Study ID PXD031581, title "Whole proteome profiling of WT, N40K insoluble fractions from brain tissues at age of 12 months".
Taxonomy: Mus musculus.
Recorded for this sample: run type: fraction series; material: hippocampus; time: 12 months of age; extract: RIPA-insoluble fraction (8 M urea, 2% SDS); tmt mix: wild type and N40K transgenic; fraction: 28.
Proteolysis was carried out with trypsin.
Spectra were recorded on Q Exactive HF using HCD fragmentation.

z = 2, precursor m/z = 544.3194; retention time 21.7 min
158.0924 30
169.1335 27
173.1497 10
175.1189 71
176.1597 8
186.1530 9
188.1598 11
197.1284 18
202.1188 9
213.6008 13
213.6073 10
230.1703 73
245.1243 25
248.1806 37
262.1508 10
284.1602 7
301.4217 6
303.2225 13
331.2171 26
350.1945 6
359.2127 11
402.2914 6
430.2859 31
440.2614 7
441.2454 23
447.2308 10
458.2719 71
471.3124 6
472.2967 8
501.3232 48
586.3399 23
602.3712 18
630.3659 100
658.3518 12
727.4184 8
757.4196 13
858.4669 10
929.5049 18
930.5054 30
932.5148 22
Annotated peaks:
mz,ion
175.1189,y1
262.1508,y2
458.2719,y4
658.3518,y6
757.4196,y7
331.2171,b1
430.2859,b2
501.3232,b3
630.3659,b4
727.4184,b5
158.0924,y1-NH3
245.1243,y2-NH3
440.2614,y4-H2O
441.2454,y4-NH3
303.2225,a1
402.2914,a2
602.3712,a4
169.1335,int(PV-CO)
197.1284,int(PV)
284.1602,int(PVS)
230.1703,whole tag
Hits:
1. [+229.1629]-TVAEPVSR	very high
PTMs: a TMT 6/10/11-plex tag on the N-terminus
Formula: C44[13C]4H83N12[15N]O15
Theoretical neutral mass: 1086.6236 Da
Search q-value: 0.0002
Organism: Mus musculus
Residues the ladder does not order: none